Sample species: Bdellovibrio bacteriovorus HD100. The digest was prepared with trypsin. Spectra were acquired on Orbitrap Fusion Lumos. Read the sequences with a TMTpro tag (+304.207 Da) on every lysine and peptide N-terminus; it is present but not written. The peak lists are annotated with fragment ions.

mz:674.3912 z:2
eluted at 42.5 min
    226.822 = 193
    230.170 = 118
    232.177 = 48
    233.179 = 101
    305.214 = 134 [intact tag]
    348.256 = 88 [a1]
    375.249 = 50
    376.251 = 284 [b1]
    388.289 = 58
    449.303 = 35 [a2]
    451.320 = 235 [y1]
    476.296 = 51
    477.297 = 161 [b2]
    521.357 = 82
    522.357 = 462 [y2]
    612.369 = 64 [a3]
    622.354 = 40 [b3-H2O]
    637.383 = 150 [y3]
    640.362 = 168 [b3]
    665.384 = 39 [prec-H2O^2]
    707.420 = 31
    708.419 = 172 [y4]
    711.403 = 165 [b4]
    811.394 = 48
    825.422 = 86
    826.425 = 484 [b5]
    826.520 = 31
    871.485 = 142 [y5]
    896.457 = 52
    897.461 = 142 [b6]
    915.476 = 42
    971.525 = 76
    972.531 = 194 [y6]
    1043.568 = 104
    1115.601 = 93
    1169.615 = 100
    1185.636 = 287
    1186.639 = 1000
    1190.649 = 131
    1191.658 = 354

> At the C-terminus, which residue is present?
It is lysine (K).

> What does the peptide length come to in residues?
7 residues in total.

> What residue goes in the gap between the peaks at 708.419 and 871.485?
The step is 163.066; tyrosine (Y) has residue mass 163.063 and matches it.

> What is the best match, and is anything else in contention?
1) ATYADAK (99%)

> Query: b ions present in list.
b1, b2, b3, b4, b5 and b6.